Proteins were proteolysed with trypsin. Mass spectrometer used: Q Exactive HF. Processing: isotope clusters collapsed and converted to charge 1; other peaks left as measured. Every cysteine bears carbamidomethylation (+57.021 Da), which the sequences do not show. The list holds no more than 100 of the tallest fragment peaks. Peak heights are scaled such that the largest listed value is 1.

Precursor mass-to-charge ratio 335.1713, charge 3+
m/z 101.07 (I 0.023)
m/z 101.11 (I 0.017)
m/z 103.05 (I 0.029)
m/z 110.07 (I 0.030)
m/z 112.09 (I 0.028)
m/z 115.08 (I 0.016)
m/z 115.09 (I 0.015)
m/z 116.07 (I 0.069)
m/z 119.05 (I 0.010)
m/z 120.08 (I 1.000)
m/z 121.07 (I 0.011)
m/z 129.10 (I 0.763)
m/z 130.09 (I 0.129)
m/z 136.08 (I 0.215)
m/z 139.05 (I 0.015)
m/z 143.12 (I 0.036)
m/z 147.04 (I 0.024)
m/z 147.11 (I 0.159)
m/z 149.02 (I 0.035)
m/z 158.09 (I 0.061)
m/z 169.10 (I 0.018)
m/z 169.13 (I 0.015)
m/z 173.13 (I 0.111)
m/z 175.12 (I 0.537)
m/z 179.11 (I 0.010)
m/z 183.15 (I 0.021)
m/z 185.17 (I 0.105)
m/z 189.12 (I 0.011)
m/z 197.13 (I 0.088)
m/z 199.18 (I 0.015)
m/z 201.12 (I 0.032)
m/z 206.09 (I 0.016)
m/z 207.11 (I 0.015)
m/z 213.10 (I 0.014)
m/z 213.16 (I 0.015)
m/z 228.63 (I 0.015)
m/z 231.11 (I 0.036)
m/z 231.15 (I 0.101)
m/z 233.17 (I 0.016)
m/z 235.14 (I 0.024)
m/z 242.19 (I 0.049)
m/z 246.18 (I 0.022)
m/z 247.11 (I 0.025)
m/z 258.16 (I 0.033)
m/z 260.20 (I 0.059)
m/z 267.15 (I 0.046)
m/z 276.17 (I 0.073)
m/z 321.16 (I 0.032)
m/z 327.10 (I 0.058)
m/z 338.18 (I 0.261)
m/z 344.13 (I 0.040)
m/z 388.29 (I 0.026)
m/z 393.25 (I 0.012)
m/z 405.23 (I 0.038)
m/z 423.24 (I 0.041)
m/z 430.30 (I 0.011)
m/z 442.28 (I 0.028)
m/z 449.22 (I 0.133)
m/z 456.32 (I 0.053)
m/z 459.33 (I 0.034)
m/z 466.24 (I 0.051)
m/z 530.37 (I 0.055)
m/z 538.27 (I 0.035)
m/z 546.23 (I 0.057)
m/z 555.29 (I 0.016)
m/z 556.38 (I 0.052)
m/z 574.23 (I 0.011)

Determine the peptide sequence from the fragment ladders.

The precursor, m/z 335.1713 with charge state 3+, has neutral mass 1002.492 Da.

The y series goes from the C-terminus, and its starting value is water plus a proton (19.018):
y1 175.12: +156.10 = R
y2 338.18: +163.06 = Y
y3 466.24: +128.06 = Q
What is left from the last y ion to MH+: 537.26 = a stretch of undetermined residues

Beginning at a proton (1.007), read the b ions from the N-terminus:
b2 276.17: +275.16 = perhaps F + K (order unknown)
b3 423.24: +147.07 = F
b4 538.27: +115.03 = D
From the last b ion to the whole peptide (MH+, less water): 447.22 = a stretch of undetermined residues

Reading, N- to C-terminus: {275.16}FDQYR (unresolved stretches are given as masses).

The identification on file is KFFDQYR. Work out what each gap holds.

KF weighs 275.163, for the gap of 275.16.
Whole peptide: calculated 1002.492 Da, measured 1002.492.

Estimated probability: 99%
Peak identities:
- 101.07: imm. Q
- 101.11: a1
- 112.09: imm. R-NH3
- 120.08: imm. F
- 136.08: imm. Y
- 158.09: y1-NH3
- 175.12: y1
- 258.16: b2-H2O
- 276.17: b2
- 321.16: y2-NH3
- 338.18: y2
- 405.23: b3-H2O
- 423.24: b3
- 449.22: y3-NH3
- 466.24: y3
- 538.27: b4